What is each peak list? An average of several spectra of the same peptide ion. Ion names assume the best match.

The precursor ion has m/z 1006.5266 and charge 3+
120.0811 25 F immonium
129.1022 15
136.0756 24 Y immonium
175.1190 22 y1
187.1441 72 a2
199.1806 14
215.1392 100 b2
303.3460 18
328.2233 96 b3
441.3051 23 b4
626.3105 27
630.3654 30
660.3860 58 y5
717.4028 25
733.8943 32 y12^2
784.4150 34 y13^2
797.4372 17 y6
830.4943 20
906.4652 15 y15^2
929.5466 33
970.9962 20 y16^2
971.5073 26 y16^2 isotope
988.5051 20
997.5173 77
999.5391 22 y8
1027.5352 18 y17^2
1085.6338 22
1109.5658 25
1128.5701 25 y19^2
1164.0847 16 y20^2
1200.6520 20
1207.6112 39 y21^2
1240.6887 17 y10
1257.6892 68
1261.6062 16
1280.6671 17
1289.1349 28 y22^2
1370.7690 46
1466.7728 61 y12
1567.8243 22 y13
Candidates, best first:
1) TILLYSASDIEMLTPEQLTTHPFLQR | firm, 99%
Monoisotopic mass: 3016.5580 Da
Source protein: Endonuclease 8 (nei, P50465)
Position in protein: 100-125
Taxon: Escherichia coli
Residues whose order the peaks leave open: T1-I2, S8-D9, M12-L13, P15-E16, Q17-L18, P22-Q25

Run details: Sample species: Escherichia coli. Dissociation method: HCD.